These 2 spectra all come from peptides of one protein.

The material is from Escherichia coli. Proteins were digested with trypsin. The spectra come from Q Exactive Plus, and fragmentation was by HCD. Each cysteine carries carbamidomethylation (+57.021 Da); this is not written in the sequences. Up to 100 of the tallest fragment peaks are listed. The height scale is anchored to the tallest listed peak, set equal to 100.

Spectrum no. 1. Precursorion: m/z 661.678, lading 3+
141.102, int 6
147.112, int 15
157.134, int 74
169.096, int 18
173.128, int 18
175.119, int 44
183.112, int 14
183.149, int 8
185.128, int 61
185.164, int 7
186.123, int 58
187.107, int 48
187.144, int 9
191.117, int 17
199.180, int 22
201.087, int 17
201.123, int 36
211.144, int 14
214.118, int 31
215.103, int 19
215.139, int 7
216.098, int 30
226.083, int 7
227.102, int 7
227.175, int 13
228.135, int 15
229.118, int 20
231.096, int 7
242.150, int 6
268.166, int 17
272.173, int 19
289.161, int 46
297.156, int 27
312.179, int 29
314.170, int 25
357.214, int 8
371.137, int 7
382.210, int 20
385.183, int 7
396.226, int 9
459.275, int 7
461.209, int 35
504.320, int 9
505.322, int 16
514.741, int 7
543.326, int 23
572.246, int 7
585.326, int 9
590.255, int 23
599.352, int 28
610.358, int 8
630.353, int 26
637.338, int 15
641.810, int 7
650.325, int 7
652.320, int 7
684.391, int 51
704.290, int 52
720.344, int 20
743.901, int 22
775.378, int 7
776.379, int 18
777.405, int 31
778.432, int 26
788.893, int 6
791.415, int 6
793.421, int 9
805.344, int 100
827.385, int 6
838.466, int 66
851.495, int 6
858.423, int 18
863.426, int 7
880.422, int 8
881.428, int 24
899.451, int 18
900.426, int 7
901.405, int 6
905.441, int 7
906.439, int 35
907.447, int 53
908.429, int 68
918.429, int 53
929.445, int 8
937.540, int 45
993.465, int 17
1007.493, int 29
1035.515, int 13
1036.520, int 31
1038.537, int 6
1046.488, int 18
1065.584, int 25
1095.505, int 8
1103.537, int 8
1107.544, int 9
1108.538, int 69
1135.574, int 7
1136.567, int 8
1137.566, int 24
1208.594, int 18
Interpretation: DVLKEVPGVQLTNEGDNR
Est. probability: 99%
Fragment ions: 175.119 y1, 289.161 y2, 461.209 y4, 590.255 y5, 704.290 y6, 805.344 y7, 918.429 y8, 1046.488 y9, 650.325 y12 2+, 215.103 b2, 585.326 b5, 684.391 b6, 838.466 b8, 937.540 b9, 1065.584 b10, 572.246 y5-H2O, 900.426 y8-H2O, 901.405 y8-NH3, 514.741 y9-H2O 2+, 641.810 y12-NH3 2+, 187.107 a2, 357.214 int. KEV, 382.210 int. PGVQ

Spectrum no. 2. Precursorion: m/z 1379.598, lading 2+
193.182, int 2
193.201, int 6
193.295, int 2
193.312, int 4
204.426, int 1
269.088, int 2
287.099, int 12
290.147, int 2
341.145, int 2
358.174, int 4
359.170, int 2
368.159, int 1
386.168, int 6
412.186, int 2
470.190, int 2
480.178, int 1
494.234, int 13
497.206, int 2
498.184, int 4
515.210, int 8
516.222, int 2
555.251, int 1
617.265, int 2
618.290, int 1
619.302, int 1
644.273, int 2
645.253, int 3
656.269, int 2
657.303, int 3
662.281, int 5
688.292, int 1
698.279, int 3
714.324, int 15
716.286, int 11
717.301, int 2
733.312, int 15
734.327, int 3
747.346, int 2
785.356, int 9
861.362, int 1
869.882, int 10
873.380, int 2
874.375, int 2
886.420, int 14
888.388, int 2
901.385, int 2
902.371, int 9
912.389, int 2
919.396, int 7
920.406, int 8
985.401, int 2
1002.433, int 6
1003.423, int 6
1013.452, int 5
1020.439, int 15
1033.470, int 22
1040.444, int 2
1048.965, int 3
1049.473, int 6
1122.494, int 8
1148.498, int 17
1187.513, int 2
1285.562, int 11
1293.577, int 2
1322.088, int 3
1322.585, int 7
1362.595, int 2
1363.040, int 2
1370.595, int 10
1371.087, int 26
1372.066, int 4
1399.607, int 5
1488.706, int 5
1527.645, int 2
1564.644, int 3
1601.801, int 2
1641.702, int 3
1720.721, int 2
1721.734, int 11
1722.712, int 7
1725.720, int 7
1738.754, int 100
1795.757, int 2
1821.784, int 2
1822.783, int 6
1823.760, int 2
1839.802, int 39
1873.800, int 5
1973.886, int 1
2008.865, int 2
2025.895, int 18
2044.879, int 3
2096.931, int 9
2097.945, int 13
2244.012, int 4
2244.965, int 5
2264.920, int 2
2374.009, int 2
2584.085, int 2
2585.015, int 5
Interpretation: DGNVEFAWTPNQNHDFTAGYGFDR
Est. probability: 99%
Fragment ions: 290.147 y2, 494.234 y4, 657.303 y5, 714.324 y6, 785.356 y7, 886.420 y8, 1033.470 y9, 1148.498 y10, 1285.562 y11, 1399.607 y12, 1527.645 y13, 1641.702 y14, 1738.754 y15, 869.882 y15 2+, 1839.802 y16, 920.406 y16 2+, 2025.895 y17, 1013.452 y17 2+, 2096.931 y18, 1048.965 y18 2+, 2244.012 y19, 1122.494 y19 2+, 1293.577 y22 2+, 1322.088 y23 2+, 287.099 b3, 386.168 b4, 515.210 b5, 662.281 b6, 733.312 b7, 919.396 b8, 1020.439 b9, 1725.720 b15, 2044.879 b18, 2584.085 b23, 1720.721 y15-H2O, 1721.734 y15-NH3, 861.362 y15-NH3 2+, 1821.784 y16-H2O, 1822.783 y16-NH3, 2008.865 y17-NH3, 1040.444 y18-NH3 2+, 269.088 b3-H2O, 368.159 b4-H2O, 497.206 b5-H2O, 498.184 b5-NH3, 644.273 b6-H2O, 645.253 b6-NH3, 716.286 b7-NH3, 901.385 b8-H2O, 902.371 b8-NH3, 1002.433 b9-H2O, 1003.423 b9-NH3, 358.174 a4, 1370.595 precursor-H2O 2+, 1371.087 precursor-NH3 2+, 359.170 int. AWT, 1049.473 y18 2+ isotope, 1322.585 y23 2+ isotope, 2097.945 y18 isotope

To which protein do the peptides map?
Colicin I receptor (cirA, P17315).

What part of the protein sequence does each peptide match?
DVLKEVPGVQLTNEGDNR (69-86), DGNVEFAWTPNQNHDFTAGYGFDR (236-259).

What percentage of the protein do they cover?
6% (42 of 663 residues).